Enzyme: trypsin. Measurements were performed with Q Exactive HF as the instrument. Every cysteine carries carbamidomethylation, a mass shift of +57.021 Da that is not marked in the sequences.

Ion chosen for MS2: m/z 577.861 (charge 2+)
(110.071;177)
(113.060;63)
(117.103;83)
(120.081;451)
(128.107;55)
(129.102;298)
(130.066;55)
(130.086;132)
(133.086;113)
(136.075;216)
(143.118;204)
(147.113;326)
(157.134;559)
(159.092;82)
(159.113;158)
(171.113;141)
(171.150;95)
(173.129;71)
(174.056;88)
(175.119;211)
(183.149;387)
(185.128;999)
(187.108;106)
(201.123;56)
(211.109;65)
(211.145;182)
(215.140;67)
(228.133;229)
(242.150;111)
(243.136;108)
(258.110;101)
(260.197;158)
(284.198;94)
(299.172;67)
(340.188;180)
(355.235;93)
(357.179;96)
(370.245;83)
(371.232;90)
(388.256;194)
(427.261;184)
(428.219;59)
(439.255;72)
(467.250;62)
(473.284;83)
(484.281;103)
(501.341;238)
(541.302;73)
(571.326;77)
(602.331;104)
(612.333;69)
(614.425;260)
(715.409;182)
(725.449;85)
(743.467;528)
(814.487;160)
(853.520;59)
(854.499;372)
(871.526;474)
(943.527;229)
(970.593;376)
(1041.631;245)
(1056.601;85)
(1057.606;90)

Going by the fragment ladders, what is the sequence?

With m/z 577.861 and charge 2+, the precursor has a neutral mass of 1153.707 Da.

y series from the C-terminal end, starting value H2O + H+ (19.018):
y1 147.113: +128.095 = K
y2 260.197: +113.084 = L/I
y3 388.256: +128.059 = Q
y4 501.341: +113.085 = L/I
y5 614.425: +113.084 = L/I
y6 743.467: +129.042 = E
y7 871.526: +128.059 = Q
y8 970.593: +99.067 = V
y9 1041.631: +71.038 = A
MH+ minus the last y ion: 113.08 = L/I

b series, N-terminal residue first, counted from a proton (1.007):
b2 185.128: +184.121 = a gap (could be A + L/I, in either order)
b3 284.198: +99.070 = V
b5 541.302: +257.104 = a gap (could be A + W, or E + Q, in either order)

Result: IAVQELLQLK, 1153.707 Da (calculated). The steps do not tell L from I, so the letters chosen there are not shown by the ladders.

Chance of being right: 0.99
Fragment annotation:
m/z 129.102: y1-18
m/z 130.086: y1-17
m/z 143.118: AV-28 internal
m/z 147.113: y1
m/z 157.134: a2
m/z 171.113: AV internal
m/z 185.128: b2
m/z 215.140: EL-28 internal
m/z 228.133: VQ internal
m/z 242.150: LQ internal
m/z 243.136: EL internal
m/z 258.110: QE internal
m/z 260.197: y2
m/z 284.198: b3
m/z 299.172: AVQ internal
m/z 355.235: LLQ internal
m/z 357.179: VQE internal
m/z 370.245: y3-18
m/z 371.232: y3-17
m/z 388.256: y3
m/z 427.261: y7-18^2+
m/z 484.281: QELL internal
m/z 501.341: y4
m/z 541.302: b5
m/z 614.425: y5
m/z 725.449: y6-18
m/z 743.467: y6
m/z 853.520: y7-18
m/z 854.499: y7-17
m/z 871.526: y7
m/z 970.593: y8
m/z 1041.631: y9